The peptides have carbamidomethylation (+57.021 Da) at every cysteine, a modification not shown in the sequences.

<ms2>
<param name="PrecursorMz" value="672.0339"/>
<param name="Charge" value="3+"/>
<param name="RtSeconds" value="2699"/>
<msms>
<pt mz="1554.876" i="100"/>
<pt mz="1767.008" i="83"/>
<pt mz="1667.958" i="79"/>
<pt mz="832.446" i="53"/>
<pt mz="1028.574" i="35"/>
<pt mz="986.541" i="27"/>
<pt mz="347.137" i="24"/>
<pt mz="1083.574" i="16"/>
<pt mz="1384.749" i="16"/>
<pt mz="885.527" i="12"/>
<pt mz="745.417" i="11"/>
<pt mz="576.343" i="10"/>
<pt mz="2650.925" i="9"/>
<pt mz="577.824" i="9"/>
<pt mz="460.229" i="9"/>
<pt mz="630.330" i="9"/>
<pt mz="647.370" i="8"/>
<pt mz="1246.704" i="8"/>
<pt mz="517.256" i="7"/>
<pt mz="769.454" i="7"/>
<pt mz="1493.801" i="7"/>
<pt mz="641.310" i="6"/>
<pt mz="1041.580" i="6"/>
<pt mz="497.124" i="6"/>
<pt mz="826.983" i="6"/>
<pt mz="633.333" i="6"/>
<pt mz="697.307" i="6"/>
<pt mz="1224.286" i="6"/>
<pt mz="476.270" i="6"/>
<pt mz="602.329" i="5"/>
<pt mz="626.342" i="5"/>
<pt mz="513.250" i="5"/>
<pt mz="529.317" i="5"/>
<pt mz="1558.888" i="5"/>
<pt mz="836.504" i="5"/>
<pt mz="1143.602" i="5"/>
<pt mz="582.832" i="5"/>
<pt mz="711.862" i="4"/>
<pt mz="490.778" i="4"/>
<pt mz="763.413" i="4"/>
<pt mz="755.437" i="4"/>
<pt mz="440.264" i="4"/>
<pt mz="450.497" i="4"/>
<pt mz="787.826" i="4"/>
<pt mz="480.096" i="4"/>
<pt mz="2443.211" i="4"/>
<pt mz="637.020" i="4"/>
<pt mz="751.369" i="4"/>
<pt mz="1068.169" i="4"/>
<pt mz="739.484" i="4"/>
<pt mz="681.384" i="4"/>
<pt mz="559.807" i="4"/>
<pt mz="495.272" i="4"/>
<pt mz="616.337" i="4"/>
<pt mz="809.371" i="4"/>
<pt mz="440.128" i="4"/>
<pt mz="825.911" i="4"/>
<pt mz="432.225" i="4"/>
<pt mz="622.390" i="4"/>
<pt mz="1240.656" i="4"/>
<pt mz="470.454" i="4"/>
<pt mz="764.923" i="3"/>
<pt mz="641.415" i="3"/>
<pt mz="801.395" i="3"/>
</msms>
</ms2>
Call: SCVLGIIKDPVSIENIEK (prob. 0.99)
Modified residues: only the fixed ones | Chemical formula: C88H152N22O29S | Monoisotopic mass: 2013.0816 Da | Error: -0.9 ppm | Explained intensity: 66% | Cleavages seen: 9 of 17 | From protein: Glutamate synthase (NADH) small subunit (SAMN05444388_106101, A0A1M5PXA3) | Taxon: Flavobacterium johnsoniae | Observed mass: 2013.080 Da
Ion assignments:
y6: 745.417
y7: 832.446
y9: 1028.574
y10: 1143.602
y12: 1384.749
y14: 1554.876
y15: 1667.958
y16: 1767.008
b3: 347.137
b4: 460.229
b6: 630.330
b9: 986.541
b10: 1083.574
b11-H2O(2+): 582.832
b12-H2O(2+): 626.342
b14-H2O: 1493.801

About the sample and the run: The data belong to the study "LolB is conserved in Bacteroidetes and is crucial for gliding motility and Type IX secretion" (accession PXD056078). The analysed material came from Flavobacterium johnsoniae. Proteins were proteolysed with trypsin. Instrument for these spectra: timsTOF Pro.